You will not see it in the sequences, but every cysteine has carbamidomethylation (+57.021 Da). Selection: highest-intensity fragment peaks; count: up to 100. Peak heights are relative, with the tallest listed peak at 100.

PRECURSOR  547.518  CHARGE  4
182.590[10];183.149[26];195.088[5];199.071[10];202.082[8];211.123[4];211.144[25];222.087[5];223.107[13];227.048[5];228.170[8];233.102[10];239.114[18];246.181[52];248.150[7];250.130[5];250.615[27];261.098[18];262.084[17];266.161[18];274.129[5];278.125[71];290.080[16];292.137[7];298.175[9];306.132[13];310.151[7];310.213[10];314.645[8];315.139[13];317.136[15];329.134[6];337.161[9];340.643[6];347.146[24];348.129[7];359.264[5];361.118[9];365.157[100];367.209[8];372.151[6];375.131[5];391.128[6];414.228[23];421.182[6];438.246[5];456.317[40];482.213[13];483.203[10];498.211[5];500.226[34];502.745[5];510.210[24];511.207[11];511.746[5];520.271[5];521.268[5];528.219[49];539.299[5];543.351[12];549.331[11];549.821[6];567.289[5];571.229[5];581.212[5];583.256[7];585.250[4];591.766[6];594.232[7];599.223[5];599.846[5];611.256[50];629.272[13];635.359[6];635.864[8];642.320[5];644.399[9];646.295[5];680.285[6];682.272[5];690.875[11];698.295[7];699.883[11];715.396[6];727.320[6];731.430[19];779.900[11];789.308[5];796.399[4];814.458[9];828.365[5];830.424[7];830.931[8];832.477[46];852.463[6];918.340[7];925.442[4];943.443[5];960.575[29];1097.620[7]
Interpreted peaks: 246.181 is y2 +VK, 359.264 is y3 +I, 456.317 is y4 +P, 543.351 is y5 +S, 644.399 is y6 +T, 731.430 is y7 +S, 832.477 is y8 +T, 960.575 is y9 +K, 1097.620 is y10 +H, 599.846 is y11(2+) +T, 635.359 is y12(2+) +A, 699.883 is y13(2+) +E, 779.900 is y14(2+) +C, 520.271 is y14(3+), 830.424 is y15(2+) +T, 278.125 is b2 +[+26.0157]-HN, 365.157 is b3 +S, 528.219 is b4 +Y, 629.272 is b5 +T, 315.139 is b5(2+), 789.308 is b6 +C, 918.340 is b7 +E, 228.170 is y2-H2O, 814.458 is y8-H2O, 690.875 is y13-H2O(2+), 261.098 is b2-NH3, 347.146 is b3-H2O, 348.129 is b3-NH3, 510.210 is b4-H2O, 611.256 is b5-H2O, 306.132 is b5-H2O(2+), 250.130 is a2, 337.161 is a3, 500.226 is a4, 183.149 is int PI-CO, 202.082 is int NS, 211.144 is int PI, 239.114 is int TH, 262.084 is int TC, 266.161 is int HK, 290.080 is int CE, 298.175 is int SPI, 310.151 is int ATH, 310.213 is int PIV, 361.118 is int CEA, 367.209 is int THK, 391.128 is int TCE, 438.246 is int ATHK, 635.864 is y12(2+) iso1, 830.931 is y15(2+) iso1
Peptide call: [+26.0157]-HNSYTCEATHKTSTSPIVK
Reliability: 85%
Mods: an acetaldehyde adduct on the N-terminus
Calculated monoisotopic mass: 2186.0426 Da
Bonds covered: 16 of 18
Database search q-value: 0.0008
Measured neutral mass: 2186.043 Da
Residues the ladder does not order: H1-N2, V18-K19

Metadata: The digesting enzyme was trypsin. Instrument: Q Exactive (fragmentation by HCD).